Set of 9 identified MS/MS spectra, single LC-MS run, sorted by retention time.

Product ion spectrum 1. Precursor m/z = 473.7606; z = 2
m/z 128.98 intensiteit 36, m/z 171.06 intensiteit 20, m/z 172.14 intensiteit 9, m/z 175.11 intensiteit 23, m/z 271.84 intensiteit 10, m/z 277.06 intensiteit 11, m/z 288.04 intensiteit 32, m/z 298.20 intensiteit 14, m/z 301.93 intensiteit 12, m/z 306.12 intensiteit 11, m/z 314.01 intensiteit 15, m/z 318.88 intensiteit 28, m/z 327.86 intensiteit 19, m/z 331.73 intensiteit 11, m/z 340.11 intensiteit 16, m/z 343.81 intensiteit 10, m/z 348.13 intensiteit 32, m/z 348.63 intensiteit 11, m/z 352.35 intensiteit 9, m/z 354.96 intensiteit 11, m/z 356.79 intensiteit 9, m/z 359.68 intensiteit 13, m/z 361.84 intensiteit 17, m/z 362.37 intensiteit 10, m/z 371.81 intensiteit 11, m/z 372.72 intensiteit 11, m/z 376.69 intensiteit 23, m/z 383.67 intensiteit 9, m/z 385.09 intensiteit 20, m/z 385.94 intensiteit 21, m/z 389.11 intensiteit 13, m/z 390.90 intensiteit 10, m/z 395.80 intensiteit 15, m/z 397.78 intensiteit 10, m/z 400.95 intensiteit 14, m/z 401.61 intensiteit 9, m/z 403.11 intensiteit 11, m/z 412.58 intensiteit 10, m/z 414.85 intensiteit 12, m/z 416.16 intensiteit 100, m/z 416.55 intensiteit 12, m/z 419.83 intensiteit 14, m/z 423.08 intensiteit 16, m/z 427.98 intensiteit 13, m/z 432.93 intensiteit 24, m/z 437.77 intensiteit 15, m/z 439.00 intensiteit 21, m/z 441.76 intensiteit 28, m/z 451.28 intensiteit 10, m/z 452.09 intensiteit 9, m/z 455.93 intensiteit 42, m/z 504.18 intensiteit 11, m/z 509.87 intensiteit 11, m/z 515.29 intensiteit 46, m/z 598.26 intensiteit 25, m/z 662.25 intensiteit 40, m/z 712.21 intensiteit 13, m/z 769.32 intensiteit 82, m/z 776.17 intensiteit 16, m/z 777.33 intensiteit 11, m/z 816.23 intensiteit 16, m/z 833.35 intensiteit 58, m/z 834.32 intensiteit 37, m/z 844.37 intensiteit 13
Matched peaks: 175.11 -> y1 +R; 288.04 -> y2 +I; 416.16 -> y3 +Q; 515.29 -> y4 +V; 662.25 -> y5 +M[Oxidation]; 331.73 -> y5^2; 833.35 -> y7 +GN; 171.06 -> b2 +LG; 834.32 -> y7 M+1
Shortlist:
* LGNM[Oxidation]VQIR (0.99)
Modified residues: oxidation on M4
Explained intensity: 29%
Cleavages seen: 7 of 7

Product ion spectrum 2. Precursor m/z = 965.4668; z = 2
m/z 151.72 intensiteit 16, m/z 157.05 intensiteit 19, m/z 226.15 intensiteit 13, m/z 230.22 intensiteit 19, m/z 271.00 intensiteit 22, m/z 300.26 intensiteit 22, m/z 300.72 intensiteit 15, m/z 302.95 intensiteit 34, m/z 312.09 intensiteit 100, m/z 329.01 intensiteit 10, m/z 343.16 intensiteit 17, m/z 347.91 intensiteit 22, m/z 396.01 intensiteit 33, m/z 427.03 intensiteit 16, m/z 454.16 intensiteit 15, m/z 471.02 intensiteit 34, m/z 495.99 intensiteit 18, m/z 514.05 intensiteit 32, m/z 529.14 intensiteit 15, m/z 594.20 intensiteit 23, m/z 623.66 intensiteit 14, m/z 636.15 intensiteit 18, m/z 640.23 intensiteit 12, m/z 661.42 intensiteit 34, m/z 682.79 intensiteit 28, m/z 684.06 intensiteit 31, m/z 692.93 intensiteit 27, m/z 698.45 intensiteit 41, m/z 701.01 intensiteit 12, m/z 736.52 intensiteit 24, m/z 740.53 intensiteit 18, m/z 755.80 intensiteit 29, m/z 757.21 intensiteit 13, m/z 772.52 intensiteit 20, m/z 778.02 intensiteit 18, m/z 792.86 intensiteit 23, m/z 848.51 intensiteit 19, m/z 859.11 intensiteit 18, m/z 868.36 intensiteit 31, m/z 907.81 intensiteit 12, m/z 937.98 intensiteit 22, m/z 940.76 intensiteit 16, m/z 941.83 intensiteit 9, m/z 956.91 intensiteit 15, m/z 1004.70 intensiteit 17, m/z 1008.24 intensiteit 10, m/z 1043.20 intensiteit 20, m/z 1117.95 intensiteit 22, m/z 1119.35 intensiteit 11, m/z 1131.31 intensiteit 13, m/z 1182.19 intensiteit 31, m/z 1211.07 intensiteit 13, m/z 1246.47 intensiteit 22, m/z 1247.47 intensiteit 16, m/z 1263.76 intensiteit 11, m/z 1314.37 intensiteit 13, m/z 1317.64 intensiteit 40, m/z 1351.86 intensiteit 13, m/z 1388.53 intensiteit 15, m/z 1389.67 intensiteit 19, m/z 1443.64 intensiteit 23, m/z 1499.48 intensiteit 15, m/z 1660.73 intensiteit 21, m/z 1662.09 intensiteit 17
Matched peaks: 1131.31 -> y11; 1246.47 -> y12 +D; 623.66 -> y12^2; 1317.64 -> y13 +A; 1388.53 -> y14 +A; 271.00 -> b3 +AAQ; 471.02 -> b5 +EA; 684.06 -> b8 +AAA; 692.93 -> b15^2; 1499.48 -> b16 +D; 157.05 -> y1-H2O; 529.14 -> y5-NH3; 454.16 -> b5-NH3; 514.05 -> a6; 1247.47 -> y12 M+1
Shortlist:
* AAQEAAAADASAEKVDAANR (0.90)
Modified residues: none
Explained intensity: 24%
Cleavages seen: 8 of 19

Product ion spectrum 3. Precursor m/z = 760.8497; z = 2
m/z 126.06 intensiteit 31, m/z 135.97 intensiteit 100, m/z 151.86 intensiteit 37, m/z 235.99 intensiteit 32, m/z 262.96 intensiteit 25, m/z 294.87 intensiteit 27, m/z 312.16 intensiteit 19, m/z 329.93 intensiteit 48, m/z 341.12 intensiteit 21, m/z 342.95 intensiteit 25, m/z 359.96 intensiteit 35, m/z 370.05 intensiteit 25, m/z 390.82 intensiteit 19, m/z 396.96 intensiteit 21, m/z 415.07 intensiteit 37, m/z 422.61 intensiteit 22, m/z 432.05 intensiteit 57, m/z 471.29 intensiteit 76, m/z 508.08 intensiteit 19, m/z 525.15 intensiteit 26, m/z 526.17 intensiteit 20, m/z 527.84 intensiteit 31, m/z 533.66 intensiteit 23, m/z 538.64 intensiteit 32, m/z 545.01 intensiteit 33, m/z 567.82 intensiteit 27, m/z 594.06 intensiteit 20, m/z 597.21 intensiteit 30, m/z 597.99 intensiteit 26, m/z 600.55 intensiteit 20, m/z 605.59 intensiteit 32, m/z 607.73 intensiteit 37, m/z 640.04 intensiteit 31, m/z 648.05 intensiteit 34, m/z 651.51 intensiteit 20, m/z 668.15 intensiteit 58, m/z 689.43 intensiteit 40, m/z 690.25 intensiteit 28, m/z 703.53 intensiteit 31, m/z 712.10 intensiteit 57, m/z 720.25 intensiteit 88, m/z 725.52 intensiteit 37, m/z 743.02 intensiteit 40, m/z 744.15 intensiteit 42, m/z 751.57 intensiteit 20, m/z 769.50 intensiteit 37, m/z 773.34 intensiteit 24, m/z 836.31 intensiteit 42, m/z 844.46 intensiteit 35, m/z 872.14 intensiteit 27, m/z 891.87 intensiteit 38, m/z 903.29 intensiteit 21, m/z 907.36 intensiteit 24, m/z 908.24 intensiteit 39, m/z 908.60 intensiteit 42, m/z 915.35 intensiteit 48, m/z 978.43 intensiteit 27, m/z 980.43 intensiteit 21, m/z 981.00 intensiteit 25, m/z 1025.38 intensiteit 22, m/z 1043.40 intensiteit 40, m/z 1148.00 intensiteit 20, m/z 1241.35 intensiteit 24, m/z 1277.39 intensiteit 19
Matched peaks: 471.29 -> y5; 689.43 -> y7 +AM[Oxidation]; 836.31 -> y8 +F; 907.36 -> y9 +A; 978.43 -> y10 +A; 415.07 -> b4; 903.29 -> b9; 396.96 -> b4-H2O; 525.15 -> b5-H2O; 597.21 -> b6-NH3; 668.15 -> y13^2 or b7-NH3
Shortlist:
* QGNDQAAFAM[Oxidation]PAGAR (0.99)
Modified residues: oxidation on M10
Explained intensity: 19%
Cleavages seen: 7 of 14

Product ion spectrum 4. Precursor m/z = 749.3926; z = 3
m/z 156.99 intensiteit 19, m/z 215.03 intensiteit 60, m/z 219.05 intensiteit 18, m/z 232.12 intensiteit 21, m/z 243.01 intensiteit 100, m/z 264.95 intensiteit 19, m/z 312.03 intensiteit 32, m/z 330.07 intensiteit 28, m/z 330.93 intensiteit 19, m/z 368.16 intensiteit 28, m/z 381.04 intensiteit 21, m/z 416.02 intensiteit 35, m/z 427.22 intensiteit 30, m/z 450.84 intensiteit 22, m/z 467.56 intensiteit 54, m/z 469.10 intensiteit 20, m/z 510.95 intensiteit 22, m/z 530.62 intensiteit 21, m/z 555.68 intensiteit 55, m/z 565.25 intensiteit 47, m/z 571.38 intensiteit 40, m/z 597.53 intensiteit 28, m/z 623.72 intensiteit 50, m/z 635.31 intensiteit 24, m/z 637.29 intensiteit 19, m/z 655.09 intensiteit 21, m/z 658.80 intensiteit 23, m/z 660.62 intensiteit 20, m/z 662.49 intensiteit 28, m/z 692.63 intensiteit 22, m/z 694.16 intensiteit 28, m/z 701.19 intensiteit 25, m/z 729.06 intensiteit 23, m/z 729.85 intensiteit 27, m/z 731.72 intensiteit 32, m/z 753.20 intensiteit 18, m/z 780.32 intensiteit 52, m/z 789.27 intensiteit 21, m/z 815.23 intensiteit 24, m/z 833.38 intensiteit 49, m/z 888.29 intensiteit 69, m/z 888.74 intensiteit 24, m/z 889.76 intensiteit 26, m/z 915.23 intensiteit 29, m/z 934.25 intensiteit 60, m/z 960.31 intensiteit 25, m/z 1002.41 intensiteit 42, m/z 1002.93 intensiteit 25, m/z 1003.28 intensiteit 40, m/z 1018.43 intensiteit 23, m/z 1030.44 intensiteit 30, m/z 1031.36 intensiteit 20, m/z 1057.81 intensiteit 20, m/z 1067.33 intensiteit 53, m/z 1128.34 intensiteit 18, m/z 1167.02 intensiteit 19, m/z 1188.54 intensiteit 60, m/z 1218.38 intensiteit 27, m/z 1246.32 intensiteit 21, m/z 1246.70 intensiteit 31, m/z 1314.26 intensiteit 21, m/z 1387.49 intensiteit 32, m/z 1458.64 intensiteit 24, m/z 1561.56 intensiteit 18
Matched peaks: 1030.44 -> y11; 1188.54 -> y13 +SA; 623.72 -> y14^2 +G; 416.02 -> y14^3; 658.80 -> y15^2 +A; 1387.49 -> y16 +A; 694.16 -> y16^2; 1458.64 -> y17 +A; 729.85 -> y17^2; 780.32 -> y18^2 +T; 1002.41 -> y23^2; 1067.33 -> y24^2 +E; 243.01 -> b2 +IE; 330.07 -> b3 +S; 312.03 -> b3-H2O; 635.31 -> b15-H2O^2; 889.76 -> b21-H2O^2; 215.03 -> a2; 888.29 -> y9 or y20^2; 1031.36 -> y11 M+1
Shortlist:
* IESAANTTAAAGSAAAPAKAATTTK (0.99)
Modified residues: none
Explained intensity: 41%
Cleavages seen: 10 of 24

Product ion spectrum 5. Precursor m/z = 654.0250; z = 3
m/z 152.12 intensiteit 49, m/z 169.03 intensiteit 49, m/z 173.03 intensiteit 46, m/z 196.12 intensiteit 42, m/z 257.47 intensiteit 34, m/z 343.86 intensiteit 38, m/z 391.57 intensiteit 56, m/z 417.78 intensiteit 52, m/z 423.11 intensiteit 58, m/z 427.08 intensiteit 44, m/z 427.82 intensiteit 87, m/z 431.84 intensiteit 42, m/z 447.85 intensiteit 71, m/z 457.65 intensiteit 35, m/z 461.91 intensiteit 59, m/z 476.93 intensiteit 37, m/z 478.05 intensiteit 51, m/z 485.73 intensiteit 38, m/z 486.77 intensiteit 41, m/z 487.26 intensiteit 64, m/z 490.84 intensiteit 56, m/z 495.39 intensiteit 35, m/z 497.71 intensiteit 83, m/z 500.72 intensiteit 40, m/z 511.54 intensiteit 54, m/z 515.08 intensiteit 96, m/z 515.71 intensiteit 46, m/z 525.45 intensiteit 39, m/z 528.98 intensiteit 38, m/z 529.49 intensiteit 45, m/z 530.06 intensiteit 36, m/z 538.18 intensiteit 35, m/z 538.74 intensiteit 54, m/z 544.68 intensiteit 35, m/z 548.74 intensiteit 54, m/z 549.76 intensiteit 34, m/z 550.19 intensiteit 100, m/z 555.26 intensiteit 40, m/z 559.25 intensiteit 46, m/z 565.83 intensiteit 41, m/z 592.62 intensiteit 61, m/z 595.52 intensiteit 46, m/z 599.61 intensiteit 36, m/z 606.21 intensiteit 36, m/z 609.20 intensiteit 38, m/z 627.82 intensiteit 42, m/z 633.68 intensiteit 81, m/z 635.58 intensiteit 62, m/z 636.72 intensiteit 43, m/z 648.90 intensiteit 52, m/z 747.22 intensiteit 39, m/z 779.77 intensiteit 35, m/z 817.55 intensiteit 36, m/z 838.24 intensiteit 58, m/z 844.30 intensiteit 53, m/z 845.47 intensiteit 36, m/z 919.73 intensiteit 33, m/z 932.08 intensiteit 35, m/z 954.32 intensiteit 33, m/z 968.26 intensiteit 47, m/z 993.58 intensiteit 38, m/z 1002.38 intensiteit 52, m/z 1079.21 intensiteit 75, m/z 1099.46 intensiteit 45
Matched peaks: 559.25 -> y5; 1002.38 -> y10; 1099.46 -> y11 +P; 550.19 -> y11^2
Shortlist:
* QKEHKPLPADAADLALSR (0.85)
Modified residues: none
Explained intensity: 8%
Cleavages seen: 3 of 17

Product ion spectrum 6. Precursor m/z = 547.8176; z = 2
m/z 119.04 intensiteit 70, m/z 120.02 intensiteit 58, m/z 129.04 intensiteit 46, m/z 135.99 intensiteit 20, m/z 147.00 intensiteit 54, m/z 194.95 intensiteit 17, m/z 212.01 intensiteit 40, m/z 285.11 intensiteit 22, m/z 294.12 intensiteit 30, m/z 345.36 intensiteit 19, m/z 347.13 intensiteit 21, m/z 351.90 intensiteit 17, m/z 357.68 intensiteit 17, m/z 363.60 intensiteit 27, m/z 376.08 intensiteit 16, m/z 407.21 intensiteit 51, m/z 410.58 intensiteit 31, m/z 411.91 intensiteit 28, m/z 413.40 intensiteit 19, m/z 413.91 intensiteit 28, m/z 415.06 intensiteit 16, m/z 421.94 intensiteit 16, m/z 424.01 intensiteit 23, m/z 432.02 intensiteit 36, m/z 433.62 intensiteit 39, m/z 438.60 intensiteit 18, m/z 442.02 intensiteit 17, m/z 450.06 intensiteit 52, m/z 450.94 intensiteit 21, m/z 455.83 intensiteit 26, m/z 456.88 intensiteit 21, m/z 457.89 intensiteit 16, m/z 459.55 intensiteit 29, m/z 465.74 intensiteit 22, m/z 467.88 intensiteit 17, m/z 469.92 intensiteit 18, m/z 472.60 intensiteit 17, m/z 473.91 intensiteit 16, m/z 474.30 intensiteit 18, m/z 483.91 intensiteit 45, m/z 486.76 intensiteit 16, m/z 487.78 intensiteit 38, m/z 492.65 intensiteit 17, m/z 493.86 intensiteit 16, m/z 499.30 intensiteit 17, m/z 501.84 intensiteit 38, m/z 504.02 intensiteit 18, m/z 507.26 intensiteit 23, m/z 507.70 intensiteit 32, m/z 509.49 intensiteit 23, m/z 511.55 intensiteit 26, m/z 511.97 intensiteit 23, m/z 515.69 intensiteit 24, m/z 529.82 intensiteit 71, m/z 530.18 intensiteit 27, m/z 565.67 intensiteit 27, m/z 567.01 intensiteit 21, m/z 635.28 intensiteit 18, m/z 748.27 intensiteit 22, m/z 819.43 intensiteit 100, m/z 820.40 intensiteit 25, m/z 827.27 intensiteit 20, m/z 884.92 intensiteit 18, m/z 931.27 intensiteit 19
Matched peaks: 147.00 -> y1 +K; 294.12 -> y2 +F; 407.21 -> y3 +L; 635.28 -> y5 +LD; 748.27 -> y6 +L; 819.43 -> y7 +A; 410.58 -> y7^2; 474.30 -> y8^2 +K; 347.13 -> b3 +M[Oxidation]KA; 129.04 -> y1-H2O; 820.40 -> y7 M+1
Shortlist:
* M[Oxidation]KALLDLFK (0.99)
Modified residues: oxidation on M1
Explained intensity: 23%
Cleavages seen: 7 of 8

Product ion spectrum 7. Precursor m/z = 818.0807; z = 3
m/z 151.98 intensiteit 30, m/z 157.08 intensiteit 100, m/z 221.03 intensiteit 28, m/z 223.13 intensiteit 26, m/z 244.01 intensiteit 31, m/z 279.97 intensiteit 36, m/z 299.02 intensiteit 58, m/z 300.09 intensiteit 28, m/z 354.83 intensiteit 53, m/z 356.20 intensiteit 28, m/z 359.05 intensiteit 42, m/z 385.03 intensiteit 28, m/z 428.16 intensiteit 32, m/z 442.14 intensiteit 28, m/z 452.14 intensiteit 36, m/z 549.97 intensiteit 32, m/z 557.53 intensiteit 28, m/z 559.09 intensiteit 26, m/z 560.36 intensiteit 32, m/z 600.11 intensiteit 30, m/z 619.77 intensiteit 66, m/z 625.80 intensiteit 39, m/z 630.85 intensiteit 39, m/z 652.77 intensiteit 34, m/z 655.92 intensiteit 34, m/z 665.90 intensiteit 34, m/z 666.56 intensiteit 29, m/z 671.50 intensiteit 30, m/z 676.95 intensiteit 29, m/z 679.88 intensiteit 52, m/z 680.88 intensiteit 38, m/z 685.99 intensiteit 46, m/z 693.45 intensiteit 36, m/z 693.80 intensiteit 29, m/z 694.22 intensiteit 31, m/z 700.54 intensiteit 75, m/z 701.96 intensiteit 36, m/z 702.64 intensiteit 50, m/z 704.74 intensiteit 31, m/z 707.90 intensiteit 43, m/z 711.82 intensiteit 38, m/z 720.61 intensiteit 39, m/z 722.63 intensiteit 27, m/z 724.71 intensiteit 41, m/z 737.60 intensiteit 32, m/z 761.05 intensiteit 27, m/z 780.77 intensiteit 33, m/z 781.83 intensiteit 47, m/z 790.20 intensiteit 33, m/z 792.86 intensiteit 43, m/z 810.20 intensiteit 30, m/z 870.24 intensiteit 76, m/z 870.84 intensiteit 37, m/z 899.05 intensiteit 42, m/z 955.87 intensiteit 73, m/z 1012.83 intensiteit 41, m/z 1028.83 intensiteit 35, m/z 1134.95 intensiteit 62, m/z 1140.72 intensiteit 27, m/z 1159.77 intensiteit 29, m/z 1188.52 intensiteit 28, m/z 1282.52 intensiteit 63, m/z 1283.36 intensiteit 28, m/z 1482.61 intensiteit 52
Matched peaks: 151.98 -> y2^2 +KR; 1282.52 -> y13; 1482.61 -> y15 +SL; 792.86 -> y16^2 +T; 870.24 -> y18^2 +GV; 899.05 -> y19^2 +G; 955.87 -> y20^2 +L; 1012.83 -> y21^2 +D; 1134.95 -> y23^2 +NE; 299.02 -> b3 +AIN; 428.16 -> b4 +E; 702.64 -> b14^2; 559.09 -> y12-H2O^2; 693.80 -> b14-H2O^2; 157.08 -> a2 or y1-H2O; 1283.36 -> y13 M+1
Shortlist:
* AINEDLGGVTSLFSSTTGDGGIGKR (0.90)
Modified residues: none
Explained intensity: 32%
Cleavages seen: 11 of 24

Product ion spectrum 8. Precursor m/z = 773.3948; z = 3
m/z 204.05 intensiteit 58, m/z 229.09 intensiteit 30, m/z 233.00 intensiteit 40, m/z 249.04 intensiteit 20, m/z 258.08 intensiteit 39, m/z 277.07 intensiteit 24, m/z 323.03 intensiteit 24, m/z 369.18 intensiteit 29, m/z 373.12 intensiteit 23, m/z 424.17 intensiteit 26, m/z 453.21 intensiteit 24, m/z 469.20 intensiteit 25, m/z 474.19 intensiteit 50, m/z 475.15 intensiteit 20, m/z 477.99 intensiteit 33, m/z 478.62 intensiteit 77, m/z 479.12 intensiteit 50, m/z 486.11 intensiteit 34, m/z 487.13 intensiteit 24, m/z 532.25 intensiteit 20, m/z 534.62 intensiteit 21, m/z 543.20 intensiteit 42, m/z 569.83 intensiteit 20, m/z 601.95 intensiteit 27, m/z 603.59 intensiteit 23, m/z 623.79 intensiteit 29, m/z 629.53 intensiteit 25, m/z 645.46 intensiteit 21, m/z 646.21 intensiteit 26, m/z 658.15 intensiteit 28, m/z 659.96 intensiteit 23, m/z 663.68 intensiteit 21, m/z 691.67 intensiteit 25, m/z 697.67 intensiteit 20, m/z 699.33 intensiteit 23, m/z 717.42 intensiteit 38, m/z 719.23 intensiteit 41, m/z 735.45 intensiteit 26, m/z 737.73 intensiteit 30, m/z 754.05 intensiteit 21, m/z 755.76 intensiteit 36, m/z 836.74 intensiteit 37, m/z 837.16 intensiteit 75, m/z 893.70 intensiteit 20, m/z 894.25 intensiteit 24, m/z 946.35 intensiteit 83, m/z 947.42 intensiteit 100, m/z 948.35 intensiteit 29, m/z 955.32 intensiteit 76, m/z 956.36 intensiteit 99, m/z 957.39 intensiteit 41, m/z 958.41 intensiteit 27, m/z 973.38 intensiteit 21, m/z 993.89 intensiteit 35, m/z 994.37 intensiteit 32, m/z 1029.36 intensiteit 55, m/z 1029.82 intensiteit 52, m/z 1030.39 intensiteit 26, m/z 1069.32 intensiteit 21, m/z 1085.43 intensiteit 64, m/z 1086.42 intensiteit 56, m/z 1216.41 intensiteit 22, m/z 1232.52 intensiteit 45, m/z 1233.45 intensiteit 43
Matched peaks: 204.05 -> y2 +GK; 956.36 -> y9; 478.62 -> y9^2; 1085.43 -> y10 +E; 543.20 -> y10^2; 1232.52 -> y11 +F; 837.16 -> y15^2; 894.25 -> y16^2 +N; 993.89 -> y18^2 +SL; 1029.36 -> y19^2 +A; 719.23 -> y20^3 +P; 532.25 -> b5; 646.21 -> b6 +N; 973.38 -> b9 +PET; 955.32 -> b9-H2O; 233.00 -> a2; 957.39 -> y9 M+1; 1233.45 -> y11 M+1
Shortlist:
* YPASLNPETLFEPAEREAVGK (0.90)
Modified residues: none
Explained intensity: 38%
Cleavages seen: 10 of 20

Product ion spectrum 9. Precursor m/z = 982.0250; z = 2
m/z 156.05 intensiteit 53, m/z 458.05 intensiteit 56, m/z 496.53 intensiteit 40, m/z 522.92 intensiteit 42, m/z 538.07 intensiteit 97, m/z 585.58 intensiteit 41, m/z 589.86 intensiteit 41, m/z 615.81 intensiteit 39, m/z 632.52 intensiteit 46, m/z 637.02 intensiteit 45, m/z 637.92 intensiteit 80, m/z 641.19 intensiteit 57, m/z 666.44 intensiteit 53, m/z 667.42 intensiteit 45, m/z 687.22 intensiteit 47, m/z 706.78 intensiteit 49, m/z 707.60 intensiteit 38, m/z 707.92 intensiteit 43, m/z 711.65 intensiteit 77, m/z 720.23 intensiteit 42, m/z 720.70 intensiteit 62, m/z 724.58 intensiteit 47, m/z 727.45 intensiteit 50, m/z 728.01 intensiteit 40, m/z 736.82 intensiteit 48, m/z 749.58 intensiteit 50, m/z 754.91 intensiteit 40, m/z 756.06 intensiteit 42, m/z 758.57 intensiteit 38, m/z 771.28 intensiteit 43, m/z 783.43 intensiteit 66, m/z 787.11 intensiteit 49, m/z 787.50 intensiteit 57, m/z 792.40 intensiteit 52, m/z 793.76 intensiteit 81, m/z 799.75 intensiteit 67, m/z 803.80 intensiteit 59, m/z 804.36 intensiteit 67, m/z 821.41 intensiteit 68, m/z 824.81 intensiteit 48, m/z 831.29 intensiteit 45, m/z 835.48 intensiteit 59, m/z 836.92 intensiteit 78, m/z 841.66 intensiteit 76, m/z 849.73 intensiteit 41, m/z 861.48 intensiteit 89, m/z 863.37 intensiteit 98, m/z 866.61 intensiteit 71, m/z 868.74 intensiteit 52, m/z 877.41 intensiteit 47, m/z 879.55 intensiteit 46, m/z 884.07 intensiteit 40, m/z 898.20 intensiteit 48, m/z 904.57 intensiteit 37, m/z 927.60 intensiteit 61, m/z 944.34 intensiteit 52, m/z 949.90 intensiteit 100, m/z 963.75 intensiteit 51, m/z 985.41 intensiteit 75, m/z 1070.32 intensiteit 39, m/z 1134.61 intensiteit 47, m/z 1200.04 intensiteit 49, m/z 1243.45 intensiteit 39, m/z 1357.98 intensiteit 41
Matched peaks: 632.52 -> y6; 831.29 -> y9 +AAG; 944.34 -> y10 +I; 1243.45 -> y13 +IDA; 720.23 -> b6
Shortlist:
* M[Oxidation]TKTELIDAIAAGVDGLTK (0.90)
Modified residues: oxidation on M1
Explained intensity: 6%
Cleavages seen: 4 of 18

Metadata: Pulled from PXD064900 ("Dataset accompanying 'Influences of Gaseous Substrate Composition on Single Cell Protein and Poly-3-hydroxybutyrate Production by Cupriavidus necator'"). Material from Cupriavidus necator H16 was analysed. Experimental condition: strain: H16 (ATCC 17699); material: cell pellet; medium: defined minimal medium DSM 55 modified. Protease used: trypsin. The instrument in this experiment was Orbitrap Fusion Lumos. Fragment masses are of low resolution, good to about 0.5 m/z.